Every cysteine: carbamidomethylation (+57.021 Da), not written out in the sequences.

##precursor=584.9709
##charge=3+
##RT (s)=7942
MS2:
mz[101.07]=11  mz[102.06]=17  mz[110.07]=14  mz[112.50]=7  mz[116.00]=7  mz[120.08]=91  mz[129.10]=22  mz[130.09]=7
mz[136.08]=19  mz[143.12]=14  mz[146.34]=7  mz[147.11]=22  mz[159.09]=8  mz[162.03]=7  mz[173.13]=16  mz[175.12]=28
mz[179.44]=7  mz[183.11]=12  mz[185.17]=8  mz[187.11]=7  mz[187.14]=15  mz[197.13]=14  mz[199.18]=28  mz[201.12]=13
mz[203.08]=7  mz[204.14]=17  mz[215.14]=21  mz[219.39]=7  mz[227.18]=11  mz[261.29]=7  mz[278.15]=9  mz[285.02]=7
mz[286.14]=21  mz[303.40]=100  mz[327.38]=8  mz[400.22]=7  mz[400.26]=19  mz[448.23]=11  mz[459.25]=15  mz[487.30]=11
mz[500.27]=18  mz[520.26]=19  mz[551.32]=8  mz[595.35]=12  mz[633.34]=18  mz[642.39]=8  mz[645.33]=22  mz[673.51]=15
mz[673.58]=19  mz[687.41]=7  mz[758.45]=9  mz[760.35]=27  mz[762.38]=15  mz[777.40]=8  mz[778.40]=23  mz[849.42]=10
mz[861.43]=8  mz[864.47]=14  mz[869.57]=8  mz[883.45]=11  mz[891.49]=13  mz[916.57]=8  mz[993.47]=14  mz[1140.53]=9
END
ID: LTVADIFGSSEINQMK (confidence 99%)
Modifications: none
Elemental formula: C76H125N19O26S
Calculated mass: 1751.8764 Da
Matched intensity: 36%
Bond coverage: 10 of 15
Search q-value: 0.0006
Source protein: Glutathione S transferase T1 (GstT1, Q7K0B6)
Position in protein: 165-180
Fragment ions: 101.07 is immonium Q, 102.06 is immonium E, 120.08 is immonium F, 129.10 is y1-18, 130.09 is y1-17, 147.11 is y1, 187.14 is a2, 197.13 is b2-18, 215.14 is b2, 278.15 is y2, 286.14 is internal-VAD, 500.27 is b5, 520.26 is y4, 595.35 is b6-18, 633.34 is y5, 762.38 is y6, 849.42 is y7, 993.47 is y9, 1140.53 is y10
Likely also present: RYQLSELVDWFHR (3+), giving 175.12 is y1, 448.23 is b3, 459.25 is y3, 645.33 is y4, 760.35 is y5, 777.40 is b6

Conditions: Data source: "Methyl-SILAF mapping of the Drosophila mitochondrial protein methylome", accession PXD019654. Sample species: Drosophila melanogaster. The digestion used trypsin. Precursors were fragmented using HCD.